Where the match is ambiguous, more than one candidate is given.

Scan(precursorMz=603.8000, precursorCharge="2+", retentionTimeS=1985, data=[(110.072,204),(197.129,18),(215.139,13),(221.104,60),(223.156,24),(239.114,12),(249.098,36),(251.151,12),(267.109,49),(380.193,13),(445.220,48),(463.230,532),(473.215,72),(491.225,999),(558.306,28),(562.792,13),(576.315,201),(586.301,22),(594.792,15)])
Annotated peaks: {"491.23": "b4-H2O", "215.14": "a2", "594.79": "precursor-H2O^2", "223.16": "internal HL-CO", "239.11": "internal EH-CO", "249.10": "internal EH-H2O", "251.15": "internal HL", "267.11": "internal EH", "380.19": "internal LEH", "110.07": "imm. H"}
Peptide candidates:
- ELEHLQM[Oxidation]YK 60%
- anything else 40%

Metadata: The origin of the sample is Homo sapiens. Proteolysis: trypsin. Peptides were fragmented with HCD.